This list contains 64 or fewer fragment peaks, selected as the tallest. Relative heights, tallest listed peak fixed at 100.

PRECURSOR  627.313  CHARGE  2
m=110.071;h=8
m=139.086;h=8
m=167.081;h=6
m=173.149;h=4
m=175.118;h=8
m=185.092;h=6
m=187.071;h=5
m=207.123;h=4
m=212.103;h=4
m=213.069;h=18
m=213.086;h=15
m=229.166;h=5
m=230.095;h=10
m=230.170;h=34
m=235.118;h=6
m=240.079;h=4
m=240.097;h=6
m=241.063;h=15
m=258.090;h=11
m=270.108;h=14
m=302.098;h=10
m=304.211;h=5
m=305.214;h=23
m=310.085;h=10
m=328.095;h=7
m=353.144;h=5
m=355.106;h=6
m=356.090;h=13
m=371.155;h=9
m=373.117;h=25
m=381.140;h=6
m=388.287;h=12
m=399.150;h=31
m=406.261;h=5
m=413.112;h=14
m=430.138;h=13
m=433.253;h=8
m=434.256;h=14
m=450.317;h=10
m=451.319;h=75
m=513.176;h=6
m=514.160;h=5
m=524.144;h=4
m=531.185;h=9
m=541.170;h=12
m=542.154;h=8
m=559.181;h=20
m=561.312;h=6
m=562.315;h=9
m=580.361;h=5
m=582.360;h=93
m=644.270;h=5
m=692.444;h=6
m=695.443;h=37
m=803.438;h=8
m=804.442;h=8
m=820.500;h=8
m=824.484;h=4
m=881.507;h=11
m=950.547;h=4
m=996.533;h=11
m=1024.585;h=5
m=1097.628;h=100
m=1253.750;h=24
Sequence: C[+57.0215]PDGEIMK[+304.2071] 0.99
PTMs: carbamidomethylation on C1 and a TMTpro tag on K8
Monoisotopic mass: 1252.6116 Da
Intensity explained: 47%
Cleavages seen: 6 of 7
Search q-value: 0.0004
Observed mass: 1252.611 Da
Order taken from the database: C1-P2
Peak labels: a2 (230.10), b2-H2O (240.08), b2 (258.09), int PDG (270.11), int DGE (302.10), whole tag (305.21), b3-H2O (355.11), b3 (373.12), int PDGE (399.15), b4 (430.14), y1 (451.32), a5 (531.19), b5-H2O (541.17), b5 (559.18), y2 (582.36), y3 (695.44), y4 (824.48), y5 (881.51), y6 (996.53)

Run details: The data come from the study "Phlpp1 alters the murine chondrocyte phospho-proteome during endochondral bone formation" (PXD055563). Sample species: Mus musculus. Experimental condition: material: chondrocytes; extract: total protein (unenriched); fraction: 09. Digestion protease: trypsin. The instrument was Orbitrap Fusion Lumos.